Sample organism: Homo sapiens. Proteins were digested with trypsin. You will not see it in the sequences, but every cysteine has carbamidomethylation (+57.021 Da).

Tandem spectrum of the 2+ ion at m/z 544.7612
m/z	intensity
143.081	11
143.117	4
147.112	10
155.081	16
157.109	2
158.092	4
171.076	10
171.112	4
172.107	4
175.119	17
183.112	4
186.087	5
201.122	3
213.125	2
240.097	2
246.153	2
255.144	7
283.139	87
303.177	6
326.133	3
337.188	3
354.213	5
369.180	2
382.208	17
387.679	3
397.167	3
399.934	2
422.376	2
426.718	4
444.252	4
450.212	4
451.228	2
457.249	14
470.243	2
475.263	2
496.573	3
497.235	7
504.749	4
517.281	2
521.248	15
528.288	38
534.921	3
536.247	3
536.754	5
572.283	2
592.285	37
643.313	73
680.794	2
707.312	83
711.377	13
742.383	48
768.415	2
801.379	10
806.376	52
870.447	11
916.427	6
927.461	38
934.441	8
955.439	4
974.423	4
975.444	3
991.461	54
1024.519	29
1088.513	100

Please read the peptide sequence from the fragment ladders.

With a charge of 2+, the precursor at m/z 544.7612 amounts to 1087.508 Da as a neutral molecule.

y ladder, starting at 19.018 for water plus a proton, read from the C-terminus:
y1 175.119: +156.101 = R
y 303.177: +128.058 = tentatively Q, or A + G, order unknown
y 450.212: +147.035 = M(+15.99)
y 521.248: +71.036 = A
y 592.285: +71.037 = A
y 707.312: +115.027 = D
y 806.376: +99.064 = V
y 934.441: +128.065 = Q
y 991.461: +57.020 = G
Intact peptide (MH+) less the final y ion: 97.05 = P

Start at 1.007 (a proton) and follow the b series from the N-terminus:
b2 155.081: +154.074 = tentatively G + P, order unknown
b3 283.139: +128.058 = Q
b4 382.208: +99.069 = V
b5 497.235: +115.027 = D

That gives PGQVDAAM[Oxidation][gap 128.058]R; these steps do not settle the rest.

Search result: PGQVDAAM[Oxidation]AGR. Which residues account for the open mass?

128.058: AG, 128.059 by calculation
Whole peptide: calculated 1087.508 Da, measured 1087.508.

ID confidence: 99%
Assignments:
143.081	int(AA)
155.081	b2+
157.109	y1-H2O+
158.092	y1-NH3+
175.119	y1+
186.087	int(GQ)
255.144	a3+
283.139	b3+
303.177	y3+
354.213	a4+
382.208	b4+
450.212	y4+
457.249	y5-CH4SO+
497.235	b5+
521.248	y5+
528.288	y6-CH4SO+
536.247	parent-NH3++
592.285	y6+
643.313	y7-CH4SO+
707.312	y7+
742.383	y8-CH4SO+
806.376	y8+
916.427	y9-H2O+
927.461	y10-CH4SO+
934.441	y9+
991.461	y10+
1088.513	parent+